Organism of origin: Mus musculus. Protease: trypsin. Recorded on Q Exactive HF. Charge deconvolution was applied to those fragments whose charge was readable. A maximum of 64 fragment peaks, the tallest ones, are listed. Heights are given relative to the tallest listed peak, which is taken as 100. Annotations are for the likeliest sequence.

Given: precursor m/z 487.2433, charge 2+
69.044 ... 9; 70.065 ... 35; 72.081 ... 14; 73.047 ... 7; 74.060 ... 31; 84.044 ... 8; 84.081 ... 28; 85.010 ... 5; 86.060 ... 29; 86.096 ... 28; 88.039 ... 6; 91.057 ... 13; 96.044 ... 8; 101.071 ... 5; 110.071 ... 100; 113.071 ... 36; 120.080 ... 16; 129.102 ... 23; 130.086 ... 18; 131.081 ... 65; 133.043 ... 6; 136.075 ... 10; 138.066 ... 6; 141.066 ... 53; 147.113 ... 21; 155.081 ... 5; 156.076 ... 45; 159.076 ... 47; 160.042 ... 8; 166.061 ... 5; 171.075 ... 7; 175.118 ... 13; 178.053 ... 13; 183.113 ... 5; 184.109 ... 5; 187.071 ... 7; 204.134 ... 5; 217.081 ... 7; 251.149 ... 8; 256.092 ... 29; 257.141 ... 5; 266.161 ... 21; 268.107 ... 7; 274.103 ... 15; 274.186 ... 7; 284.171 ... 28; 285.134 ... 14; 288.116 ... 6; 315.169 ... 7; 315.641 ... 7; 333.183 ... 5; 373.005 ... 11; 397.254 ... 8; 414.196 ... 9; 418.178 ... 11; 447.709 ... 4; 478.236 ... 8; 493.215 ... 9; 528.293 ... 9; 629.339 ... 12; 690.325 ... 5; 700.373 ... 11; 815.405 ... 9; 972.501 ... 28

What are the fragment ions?
  74.06 immonium T
  84.08 immonium K-NH3
  86.10 immonium L/I
  88.04 immonium D
  110.07 immonium H
  129.10 y1-H2O
  130.09 y1-NH3
  131.08 a2
  141.07 b2-H2O
  147.11 y1
  159.08 b2
  187.07 internal DA
  217.08 internal TD
  251.15 internal LH
  256.09 b3-H2O
  266.16 y2-H2O
  274.10 b3
  284.17 y2
  288.12 internal TDA
  397.25 y3
  478.24 prec-H2O²⁺
  528.29 y4
  629.34 y5
  700.37 y6
  815.41 y7

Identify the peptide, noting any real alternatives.
GTDATMLHK
Match confidence: 0.99

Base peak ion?
m/z 110.071 corresponds to immonium H, i.e. the immonium ion of histidine.

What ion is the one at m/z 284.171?
The peak at m/z 284.171 is the ion y2, which here means the last 2 residues (HK), charge 1+.

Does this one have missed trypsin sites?
No missed sites.